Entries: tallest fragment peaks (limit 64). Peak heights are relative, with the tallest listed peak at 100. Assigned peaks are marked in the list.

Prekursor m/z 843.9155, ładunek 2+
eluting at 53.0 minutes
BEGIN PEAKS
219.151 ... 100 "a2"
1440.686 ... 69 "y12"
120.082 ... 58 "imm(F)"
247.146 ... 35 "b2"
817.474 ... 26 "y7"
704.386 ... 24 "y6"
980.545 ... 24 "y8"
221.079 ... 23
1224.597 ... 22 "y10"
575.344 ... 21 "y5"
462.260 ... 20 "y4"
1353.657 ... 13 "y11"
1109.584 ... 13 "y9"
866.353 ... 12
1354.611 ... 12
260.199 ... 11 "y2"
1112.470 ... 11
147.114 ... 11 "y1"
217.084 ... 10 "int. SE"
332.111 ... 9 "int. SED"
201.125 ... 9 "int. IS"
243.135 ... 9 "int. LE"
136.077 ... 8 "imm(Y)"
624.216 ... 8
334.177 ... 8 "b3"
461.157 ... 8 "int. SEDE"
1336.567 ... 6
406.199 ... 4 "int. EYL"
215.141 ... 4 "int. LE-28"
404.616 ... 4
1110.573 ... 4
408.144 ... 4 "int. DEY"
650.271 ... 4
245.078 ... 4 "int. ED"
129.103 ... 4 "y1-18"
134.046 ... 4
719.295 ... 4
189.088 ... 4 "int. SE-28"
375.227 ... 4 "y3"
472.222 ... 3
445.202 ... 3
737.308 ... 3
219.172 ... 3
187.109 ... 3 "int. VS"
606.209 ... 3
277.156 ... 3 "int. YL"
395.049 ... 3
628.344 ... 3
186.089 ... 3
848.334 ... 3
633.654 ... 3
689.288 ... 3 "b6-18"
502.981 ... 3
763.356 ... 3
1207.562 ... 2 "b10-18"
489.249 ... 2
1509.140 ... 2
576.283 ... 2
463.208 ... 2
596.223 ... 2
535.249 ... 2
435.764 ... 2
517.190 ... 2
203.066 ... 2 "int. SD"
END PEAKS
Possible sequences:
1. FVSEDEYLEISDIK	0.99
Chemical formula: C76H115N15O28
Error: +7.6 ppm
Bond coverage: 12 of 13
Observed mass: 1685.816 Da
Order taken from the database: F1-V2

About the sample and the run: The sample was taken from Homo sapiens. Fragmentation: HCD.